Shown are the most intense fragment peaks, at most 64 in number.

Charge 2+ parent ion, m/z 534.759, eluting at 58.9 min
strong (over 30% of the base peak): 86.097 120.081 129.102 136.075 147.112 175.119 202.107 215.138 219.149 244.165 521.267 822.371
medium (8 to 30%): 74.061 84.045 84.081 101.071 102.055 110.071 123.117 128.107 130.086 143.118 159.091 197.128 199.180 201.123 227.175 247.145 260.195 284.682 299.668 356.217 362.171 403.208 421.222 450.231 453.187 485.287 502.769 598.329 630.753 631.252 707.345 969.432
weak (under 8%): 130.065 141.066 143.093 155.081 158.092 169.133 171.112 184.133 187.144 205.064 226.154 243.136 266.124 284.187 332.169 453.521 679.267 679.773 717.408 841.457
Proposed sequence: VFDWASTSR
How sure: 0.99
Other possibilities: none close
Calculated monoisotopic mass: 1067.5036 Da | Matched intensity: 32% | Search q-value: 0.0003 | Protein match: ATPase family AAA domain-containing protein 3A (Atad3a, Q925I1) | Taxon: Mus musculus | Measured neutral mass: 1067.503 Da
Ion assignments: 74.061 T immonium, 120.081 F immonium, 158.092 y1-NH3, 159.091 W immonium, 175.119 y1, 219.149 a2, 247.145 b2, 362.171 b3, 450.231 y4, 521.267 y5, 707.345 y6, 822.371 y7, 969.432 y8

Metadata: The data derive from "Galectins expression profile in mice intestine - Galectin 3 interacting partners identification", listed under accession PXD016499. The sample under study is from Mus musculus. Conditions of this sample: strain: C57BL/6; material: jejunum enterocytes. For digestion, trypsin was used. Fragmentation used: HCD.